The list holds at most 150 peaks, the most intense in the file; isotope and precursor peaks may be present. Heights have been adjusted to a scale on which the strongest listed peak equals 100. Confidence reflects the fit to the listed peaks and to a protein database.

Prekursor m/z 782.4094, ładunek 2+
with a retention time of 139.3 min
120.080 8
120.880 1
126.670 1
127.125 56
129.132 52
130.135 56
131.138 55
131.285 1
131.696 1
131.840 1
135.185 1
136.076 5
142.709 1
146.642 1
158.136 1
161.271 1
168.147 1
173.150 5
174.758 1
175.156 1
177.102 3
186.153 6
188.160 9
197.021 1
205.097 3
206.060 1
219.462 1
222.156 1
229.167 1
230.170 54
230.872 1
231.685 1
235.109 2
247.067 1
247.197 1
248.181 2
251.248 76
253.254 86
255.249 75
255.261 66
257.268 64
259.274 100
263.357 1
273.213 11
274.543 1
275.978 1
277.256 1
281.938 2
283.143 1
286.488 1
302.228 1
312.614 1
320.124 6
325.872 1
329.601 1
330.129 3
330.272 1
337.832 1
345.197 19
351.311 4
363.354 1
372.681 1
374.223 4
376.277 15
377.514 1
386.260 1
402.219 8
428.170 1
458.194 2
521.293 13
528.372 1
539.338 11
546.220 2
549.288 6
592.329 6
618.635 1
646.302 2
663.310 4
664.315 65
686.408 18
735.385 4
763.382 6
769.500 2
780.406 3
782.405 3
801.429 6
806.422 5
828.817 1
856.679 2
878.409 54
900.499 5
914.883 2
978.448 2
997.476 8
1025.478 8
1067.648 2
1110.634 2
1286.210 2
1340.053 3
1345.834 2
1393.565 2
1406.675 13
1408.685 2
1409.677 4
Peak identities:
376.277: y1
539.338: y2
686.408: y3
801.429: y4
900.499: y5
345.197: b1
402.219: b2
549.288: b3
664.315: b4
763.382: b5
878.409: b6
1025.478: b7
646.302: b4-H2O
374.223: a2
521.293: a3
735.385: a5
997.476: a7
782.405: precursor++
320.124: int. GFD
330.129: int. DVD
120.080: F immonium
136.076: Y immonium
230.170: cleaved tag
127.125: reporter ion
129.132: reporter ion
130.135: reporter ion
131.138: reporter ion
Assignment: (+229.16)-N(+0.98)GFDVDFYK(+229.16)
Confidence in the match: secure
Monoisotopic mass: 1562.8023 Da
Precursor mass error: +1.3 ppm
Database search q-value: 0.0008
Protein: Vitellogenin (MGAL_10B083961, A0A8B6F3S5)
Protein's organism: Mytilus galloprovincialis
Residues whose order the peaks leave open: none

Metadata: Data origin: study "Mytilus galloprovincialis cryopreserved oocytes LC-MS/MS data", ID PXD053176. Derived from Mytilus galloprovincialis. The study tests how two cryoprotectants, dimethyl sulfoxide and ethylene glycol, affect Mediterranean mussel oocytes, either alone with flash freezing or followed by monitored slow freezing, against seawater controls. Oocytes from four females were split into five treatments. The 20 samples were TMT-labelled and pooled, so each run holds a mix of conditions. Peptides were generated by digestion with trypsin. MS instrument: LTQ Orbitrap Elite.